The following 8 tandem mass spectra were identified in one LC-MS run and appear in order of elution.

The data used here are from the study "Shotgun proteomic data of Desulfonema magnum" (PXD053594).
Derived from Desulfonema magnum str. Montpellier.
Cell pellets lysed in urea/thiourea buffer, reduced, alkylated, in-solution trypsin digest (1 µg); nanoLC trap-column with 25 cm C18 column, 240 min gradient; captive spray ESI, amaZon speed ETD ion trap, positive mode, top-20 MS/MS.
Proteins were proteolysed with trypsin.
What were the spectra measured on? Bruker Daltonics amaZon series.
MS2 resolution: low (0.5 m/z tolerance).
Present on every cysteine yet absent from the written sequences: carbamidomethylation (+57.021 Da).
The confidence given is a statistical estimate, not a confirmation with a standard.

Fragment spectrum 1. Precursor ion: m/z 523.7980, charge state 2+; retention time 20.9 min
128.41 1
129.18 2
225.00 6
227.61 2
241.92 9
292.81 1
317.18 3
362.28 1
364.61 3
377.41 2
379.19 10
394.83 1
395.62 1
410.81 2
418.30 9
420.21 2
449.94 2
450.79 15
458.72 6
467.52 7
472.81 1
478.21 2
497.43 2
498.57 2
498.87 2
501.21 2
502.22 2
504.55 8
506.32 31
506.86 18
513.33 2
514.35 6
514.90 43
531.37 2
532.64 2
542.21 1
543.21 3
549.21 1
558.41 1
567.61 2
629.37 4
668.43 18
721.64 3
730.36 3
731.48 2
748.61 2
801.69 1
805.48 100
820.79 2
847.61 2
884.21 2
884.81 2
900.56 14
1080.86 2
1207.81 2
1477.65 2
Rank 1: LQHHLTAVK (99%)
Source protein: Serine protein kinase (prkA, A0A975GNY4)
Fragment ions: 225.00: b2-NH3 | 317.18: y3 | 379.19: b3 | 418.30: y4 | 450.79: b8++ | 467.52: y8++ | 514.35: y5-NH3 | 514.90: p-H2O++ | 531.37: y5 | 629.37: b5 | 668.43: y6 | 730.36: b6 | 805.48: y7 | 900.56: b8

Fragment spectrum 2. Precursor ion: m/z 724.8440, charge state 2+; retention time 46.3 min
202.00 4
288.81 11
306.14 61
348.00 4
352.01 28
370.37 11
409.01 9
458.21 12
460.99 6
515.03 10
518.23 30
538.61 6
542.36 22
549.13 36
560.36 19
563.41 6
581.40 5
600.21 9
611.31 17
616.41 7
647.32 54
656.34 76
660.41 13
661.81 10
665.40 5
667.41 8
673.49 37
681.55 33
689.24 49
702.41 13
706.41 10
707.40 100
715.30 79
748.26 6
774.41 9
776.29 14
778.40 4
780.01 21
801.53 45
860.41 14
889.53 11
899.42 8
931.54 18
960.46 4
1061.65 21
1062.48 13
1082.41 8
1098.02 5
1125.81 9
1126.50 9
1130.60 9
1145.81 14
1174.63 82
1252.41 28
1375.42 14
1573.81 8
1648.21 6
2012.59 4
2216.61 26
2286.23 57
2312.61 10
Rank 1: HHLTALEEPDMR (99%)
Source protein: Uncharacterized protein (dnm_051260, A0A975BP53)
Fragment ions: 306.14: y2 | 370.37: b3-H2O | 515.03: b9++ | 518.23: y4 | 542.36: b5-H2O | 560.36: b5 | 563.41: b10-H2O++ | 647.32: y5 | 656.34: y11++ | 673.49: b6 | 774.41: a7 | 776.29: y6 | 889.53: y7 | 931.54: b8 | 960.46: y8 | 1061.65: y9 | 1062.48: y9 M+1 | 1174.63: y10

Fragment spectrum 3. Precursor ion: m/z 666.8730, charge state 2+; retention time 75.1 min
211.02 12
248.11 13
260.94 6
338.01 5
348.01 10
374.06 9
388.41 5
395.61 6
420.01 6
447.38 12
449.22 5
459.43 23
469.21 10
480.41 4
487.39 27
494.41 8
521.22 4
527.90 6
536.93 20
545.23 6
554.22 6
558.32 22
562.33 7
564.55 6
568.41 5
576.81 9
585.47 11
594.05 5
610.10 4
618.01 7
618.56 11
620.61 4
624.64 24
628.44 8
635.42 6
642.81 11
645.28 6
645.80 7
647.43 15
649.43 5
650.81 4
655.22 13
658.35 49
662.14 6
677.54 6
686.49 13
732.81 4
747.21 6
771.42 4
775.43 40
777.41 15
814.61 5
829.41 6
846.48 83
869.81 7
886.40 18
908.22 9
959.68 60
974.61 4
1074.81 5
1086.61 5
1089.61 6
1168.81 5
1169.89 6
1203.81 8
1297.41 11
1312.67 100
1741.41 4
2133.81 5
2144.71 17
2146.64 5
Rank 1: YPIIAVNDAQTK (99%)
Source protein: Adenosylhomocysteinase (ahcY, A0A975GNU8)
Fragment ions: 248.11: y2 | 374.06: b3 | 388.41: y7++ | 447.38: y4 | 459.43: a4 | 469.21: b4-H2O | 480.41: y9++ | 487.39: b4 | 527.90: y10-H2O++ | 536.93: y10++ | 545.23: y5-NH3 | 558.32: b5 | 562.33: y5 | 585.47: y11++ | 771.42: b7 | 775.43: y7 | 829.41: y8-NH3 | 846.48: y8 | 886.40: b8 | 959.68: y9 | 1168.81: b11-H2O | 1169.89: y11

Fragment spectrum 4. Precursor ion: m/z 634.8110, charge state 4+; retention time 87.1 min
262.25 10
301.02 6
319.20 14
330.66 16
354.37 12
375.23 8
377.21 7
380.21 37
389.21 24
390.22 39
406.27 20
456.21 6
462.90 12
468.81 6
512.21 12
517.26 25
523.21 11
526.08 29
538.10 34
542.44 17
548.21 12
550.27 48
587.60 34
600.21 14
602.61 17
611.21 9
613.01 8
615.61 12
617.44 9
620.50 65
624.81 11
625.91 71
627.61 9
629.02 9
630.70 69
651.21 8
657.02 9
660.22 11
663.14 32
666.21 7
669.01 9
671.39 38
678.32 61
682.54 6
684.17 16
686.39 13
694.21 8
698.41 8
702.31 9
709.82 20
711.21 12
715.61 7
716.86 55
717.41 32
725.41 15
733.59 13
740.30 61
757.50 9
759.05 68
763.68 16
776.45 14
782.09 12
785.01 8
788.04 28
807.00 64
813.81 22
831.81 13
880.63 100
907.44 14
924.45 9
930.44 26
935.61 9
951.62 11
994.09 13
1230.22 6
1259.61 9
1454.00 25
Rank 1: ILRPSDNKEPESFVFVQCAGSR (99%)
Source protein: Quinone interacting membrane bound oxidoreductase, subunit A (qmoA, A0A975BUM0)
Fragment ions: 262.25: y2 | 301.02: y3-H2O | 319.20: y3 | 389.21: y7++ | 390.22: y4 | 456.21: b12+++ | 462.90: b8++ or y8++ | 550.27: y5 | 587.60: b15+++ | 620.50: b16+++ or y11-H2O++ | 630.70: p-H2O++++ | 660.22: y6-H2O | 663.14: b17+++ | 678.32: y6 | 682.54: b6 | 684.17: b12++ | 694.21: y12++ | 733.59: y13-H2O++ | 740.30: b19+++ | 757.50: b13++ | 759.05: b20+++ | 807.00: y14++ or b14++ | 880.63: b15++ | 907.44: y8-NH3 or b8-NH3 | 924.45: y8 or b8 | 930.44: b16++ | 994.09: b17++

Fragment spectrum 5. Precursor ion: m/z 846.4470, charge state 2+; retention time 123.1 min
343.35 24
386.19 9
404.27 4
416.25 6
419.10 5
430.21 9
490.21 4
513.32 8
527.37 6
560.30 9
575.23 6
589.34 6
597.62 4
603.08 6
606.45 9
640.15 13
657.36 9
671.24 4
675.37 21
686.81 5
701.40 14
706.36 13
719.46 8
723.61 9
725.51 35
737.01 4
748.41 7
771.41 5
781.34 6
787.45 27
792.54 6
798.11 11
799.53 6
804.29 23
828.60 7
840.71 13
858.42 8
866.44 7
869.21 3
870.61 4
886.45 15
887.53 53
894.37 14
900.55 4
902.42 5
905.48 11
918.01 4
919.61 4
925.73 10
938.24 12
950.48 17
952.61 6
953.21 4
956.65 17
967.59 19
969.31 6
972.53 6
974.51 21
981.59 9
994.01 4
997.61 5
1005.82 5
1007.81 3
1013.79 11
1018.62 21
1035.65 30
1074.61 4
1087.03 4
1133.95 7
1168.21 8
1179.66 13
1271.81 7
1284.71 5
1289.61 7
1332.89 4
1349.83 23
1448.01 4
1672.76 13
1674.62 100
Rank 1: LMGNQLFYPDAVPVK (99%)
Source protein: Periplasmic binding domain-containing protein (dnm_002270, A0A975BF93)
Fragment ions: 343.35: y3 | 416.25: b4 | 513.32: y5 | 527.37: b5-NH3 | 657.36: b6 | 725.51: y7 | 787.45: b7-NH3 | 870.61: y8-H2O | 950.48: b8-NH3 | 967.59: b8 | 1018.62: y9-NH3 | 1035.65: y9 | 1179.66: b10 | 1349.83: b12

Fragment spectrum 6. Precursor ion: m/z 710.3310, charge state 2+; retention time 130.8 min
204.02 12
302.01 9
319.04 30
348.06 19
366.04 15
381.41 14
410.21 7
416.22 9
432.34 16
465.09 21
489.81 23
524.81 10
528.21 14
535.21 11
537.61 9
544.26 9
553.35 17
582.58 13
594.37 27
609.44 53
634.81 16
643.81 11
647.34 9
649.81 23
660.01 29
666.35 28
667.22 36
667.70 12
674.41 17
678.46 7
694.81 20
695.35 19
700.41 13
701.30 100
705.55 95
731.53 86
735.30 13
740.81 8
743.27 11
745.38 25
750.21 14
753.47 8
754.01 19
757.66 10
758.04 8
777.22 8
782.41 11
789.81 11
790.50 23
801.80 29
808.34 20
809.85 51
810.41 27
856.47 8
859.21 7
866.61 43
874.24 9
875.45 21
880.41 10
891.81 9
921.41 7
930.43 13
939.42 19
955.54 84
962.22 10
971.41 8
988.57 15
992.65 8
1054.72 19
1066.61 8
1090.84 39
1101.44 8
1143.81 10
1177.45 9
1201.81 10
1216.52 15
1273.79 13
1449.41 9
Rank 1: DSYVFMMNLDGK (99%)
Source protein: Double Cache domain-containing protein (dnm_018720, A0A975GLK2)
Fragment ions: 204.02: y2 | 302.01: y3-NH3 | 319.04: y3 | 348.06: b3-H2O | 366.04: b3 | 432.34: y4 | 465.09: b4 | 528.21: y5-H2O or y9++ | 609.44: y10++ | 701.30: p-H2O++ | 743.27: b6 | 808.34: y7 | 856.47: b7-H2O | 874.24: b7 | 955.54: y8 | 1101.44: b9 | 1216.52: b10

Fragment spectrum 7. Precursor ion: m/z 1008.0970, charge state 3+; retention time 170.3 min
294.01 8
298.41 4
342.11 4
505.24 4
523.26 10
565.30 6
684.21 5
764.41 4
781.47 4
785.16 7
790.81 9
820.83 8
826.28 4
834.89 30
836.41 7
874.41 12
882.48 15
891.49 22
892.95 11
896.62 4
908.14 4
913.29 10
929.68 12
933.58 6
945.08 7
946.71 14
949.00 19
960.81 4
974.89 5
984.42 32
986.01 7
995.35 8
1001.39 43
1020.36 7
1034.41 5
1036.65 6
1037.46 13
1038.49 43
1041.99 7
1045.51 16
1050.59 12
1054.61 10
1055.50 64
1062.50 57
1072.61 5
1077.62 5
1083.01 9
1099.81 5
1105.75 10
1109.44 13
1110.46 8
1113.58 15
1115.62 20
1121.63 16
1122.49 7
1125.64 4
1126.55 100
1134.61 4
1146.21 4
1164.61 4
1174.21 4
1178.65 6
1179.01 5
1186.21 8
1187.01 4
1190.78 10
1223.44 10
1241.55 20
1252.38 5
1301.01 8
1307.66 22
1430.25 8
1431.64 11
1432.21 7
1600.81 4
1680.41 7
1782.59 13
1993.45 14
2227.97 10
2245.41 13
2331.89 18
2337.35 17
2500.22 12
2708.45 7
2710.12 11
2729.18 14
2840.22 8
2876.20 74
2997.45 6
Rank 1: HWELGGDGALEFADAVIDACNEENDFK (99%)
Source protein: Formate-tetrahydrofolate ligase (fhs, A0A975BTN9)
Fragment ions: 505.24: y4-H2O | 523.26: y4 | 764.41: y6-NH3 | 781.47: y6 | 820.83: y14++ | 834.89: b16++ | 882.48: b17-H2O++ | 891.49: b17++ | 929.68: y16++ | 949.00: b18++ | 984.42: b19++ | 1036.65: b10 | 1037.46: y8-H2O | 1038.49: y8-NH3 | 1050.59: y18++ | 1055.50: y8 | 1105.75: y20-H2O++ | 1109.44: y9-NH3 | 1110.46: y9-NH3 M+1 | 1121.63: b21++ | 1126.55: y9 | 1186.21: b22++ | 1223.44: y10-H2O | 1241.55: y10 | 1307.66: b24++ | 2227.97: y20 | 2500.22: b23 | 2729.18: b25 | 2876.20: b26

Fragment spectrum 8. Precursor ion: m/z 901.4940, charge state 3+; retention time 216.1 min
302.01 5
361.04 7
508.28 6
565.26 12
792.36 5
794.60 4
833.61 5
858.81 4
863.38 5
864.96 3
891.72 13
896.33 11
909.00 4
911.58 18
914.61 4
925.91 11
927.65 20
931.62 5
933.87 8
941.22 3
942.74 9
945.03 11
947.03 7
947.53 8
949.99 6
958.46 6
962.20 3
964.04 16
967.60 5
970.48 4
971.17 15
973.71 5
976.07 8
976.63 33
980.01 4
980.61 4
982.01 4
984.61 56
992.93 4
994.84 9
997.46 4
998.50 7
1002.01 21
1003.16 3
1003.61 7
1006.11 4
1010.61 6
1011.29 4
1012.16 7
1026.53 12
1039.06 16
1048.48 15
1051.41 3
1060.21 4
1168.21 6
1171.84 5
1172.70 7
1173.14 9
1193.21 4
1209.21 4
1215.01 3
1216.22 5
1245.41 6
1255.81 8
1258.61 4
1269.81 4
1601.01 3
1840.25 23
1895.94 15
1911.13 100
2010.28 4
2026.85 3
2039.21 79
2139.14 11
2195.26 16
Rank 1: VFIVELLLDANKENQIAGAVGFSVR (98%)
Fragment ions: 508.28: y4 | 565.26: y5 | 792.36: y8 | 911.58: b16-H2O++ | 927.65: b8 | 945.03: y18++ | 976.63: y10 | 984.61: b18++ | 1002.01: y19++ | 1011.29: b19-H2O++ | 1171.84: b22++ | 1255.81: b24-H2O++ | 1840.25: b16 | 1911.13: b17 | 2039.21: b19 | 2195.26: b21